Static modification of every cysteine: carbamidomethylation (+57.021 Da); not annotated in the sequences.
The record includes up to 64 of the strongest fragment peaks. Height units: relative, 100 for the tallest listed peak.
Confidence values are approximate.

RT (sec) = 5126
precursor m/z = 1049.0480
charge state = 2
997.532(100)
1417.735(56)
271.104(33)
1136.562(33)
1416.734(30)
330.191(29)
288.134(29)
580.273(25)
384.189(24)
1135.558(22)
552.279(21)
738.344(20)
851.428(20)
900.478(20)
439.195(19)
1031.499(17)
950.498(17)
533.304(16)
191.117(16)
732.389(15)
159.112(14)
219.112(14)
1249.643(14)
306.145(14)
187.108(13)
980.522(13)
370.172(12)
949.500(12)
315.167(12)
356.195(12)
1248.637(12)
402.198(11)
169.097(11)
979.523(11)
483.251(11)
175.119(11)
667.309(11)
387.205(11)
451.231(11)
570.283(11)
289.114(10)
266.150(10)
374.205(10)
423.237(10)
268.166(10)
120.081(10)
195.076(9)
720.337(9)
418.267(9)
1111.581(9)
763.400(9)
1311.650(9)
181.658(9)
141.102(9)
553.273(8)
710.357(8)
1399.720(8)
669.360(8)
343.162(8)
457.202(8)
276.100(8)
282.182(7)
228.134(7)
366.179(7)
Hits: {"SGGSIVSVVAENPPAGGAESAIK": 0.90}
Modifications: none
Formula: C89H149N25O33
Precursor error: +3.1 ppm
Protein: Putative oxidoreductase Rv1856c (Rv1856c, P9WGQ1)
Taxon: Mycobacterium tuberculosis
Ion assignments:
- int(PPA), 266.15
- b(4)-H2O, 271.10
- b(4), 289.11
- int(GGSI), 315.17
- a(5), 374.21
- b(5)-H2O, 384.19
- b(5), 402.20
- y(4), 418.27
- int(PPAGGA), 451.23
- b(6)-H2O, 483.25
- b(7)-H2O, 570.28
- b(8)-H2O, 669.36
- y(8), 732.39
- y(10), 900.48
- y(11)-H2O, 979.52
- y(11)-H2O M+1, 980.52
- y(11), 997.53
- y(12), 1111.58
- y(14), 1311.65
Probable co-eluting peptide: AFSVQM[Oxidation]PALGESVTEGTVTR, charge 2, m/z 1048.52; its peaks: y(1) 175.12, b(2) 219.11, b(3) 306.15, y(5) 533.30, y(9) 949.50, y(11) 1135.56, y(12) 1248.64, y(14) 1416.73

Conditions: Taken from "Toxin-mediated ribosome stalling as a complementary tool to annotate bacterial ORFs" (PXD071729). The sample was sourced from Mycobacterium tuberculosis H37Rv. Cultures induced with anhydrotetracycline 36 h, labelled with azidohomoalanine 12 h; newly synthesized proteins captured on alkyne click-chemistry resin, on-column trypsin digestion; label-free LC-MS/MS on Orbitrap Eclipse. Proteolytic enzyme: trypsin. Instrument used: Orbitrap Eclipse.